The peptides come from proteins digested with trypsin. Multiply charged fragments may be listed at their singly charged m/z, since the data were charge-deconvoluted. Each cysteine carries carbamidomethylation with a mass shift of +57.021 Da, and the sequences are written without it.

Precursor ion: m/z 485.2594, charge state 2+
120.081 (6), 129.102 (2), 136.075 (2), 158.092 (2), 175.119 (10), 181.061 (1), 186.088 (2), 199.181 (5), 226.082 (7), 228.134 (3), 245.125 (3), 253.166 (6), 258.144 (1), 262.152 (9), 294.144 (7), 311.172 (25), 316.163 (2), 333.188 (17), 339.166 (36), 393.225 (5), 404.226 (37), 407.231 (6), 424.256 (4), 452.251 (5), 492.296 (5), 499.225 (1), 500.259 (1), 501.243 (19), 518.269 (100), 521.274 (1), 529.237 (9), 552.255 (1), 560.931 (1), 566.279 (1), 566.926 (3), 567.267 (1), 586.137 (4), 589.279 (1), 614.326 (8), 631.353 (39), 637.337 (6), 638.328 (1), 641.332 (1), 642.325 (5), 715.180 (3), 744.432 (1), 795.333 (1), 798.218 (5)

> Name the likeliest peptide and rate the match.
(-17.03)-QNLLNAASR - 99%

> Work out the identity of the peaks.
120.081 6 ?
129.102 2 ?
136.075 2 ?
158.092 2 y1-17
175.119 10 y1
181.061 1 ?
186.088 2 internal-NA
199.181 5 ?
226.082 7 b2
228.134 3 internal-NL
245.125 3 y2-17
253.166 6 ?
258.144 1 ?
262.152 9 y2
294.144 7 ?
311.172 25 a3
316.163 2 y3-17
333.188 17 y3
339.166 36 b3
393.225 5 ?
404.226 37 y4
407.231 6 ?
424.256 4 a4
452.251 5 b4
492.296 5 ?
499.225 1 ?
500.259 1 y5-18
501.243 19 y5-17
518.269 100 y5
521.274 1 ?
529.237 9 ?
552.255 1 ?
560.931 1 ?
566.279 1 ?
566.926 3 ?
567.267 1 ?
586.137 4 ?
589.279 1 ?
614.326 8 y6-17
631.353 39 y6
637.337 6 b6
638.328 1 ?
641.332 1 ?
642.325 5 ?
715.180 3 ?
744.432 1 y7
795.333 1 ?
798.218 5 ?

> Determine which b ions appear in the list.
b2, b3, b4 and b6.

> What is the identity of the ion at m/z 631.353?
m/z 631.353 is assigned as y6, that is, the last 6 residues (LNAASR), charge 1+.

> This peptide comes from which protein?
Talin-1 (LOC118280010, A0A9R0F135, Spodoptera frugiperda), residues 655 to 663 (not unique: other genes encoding it, 2).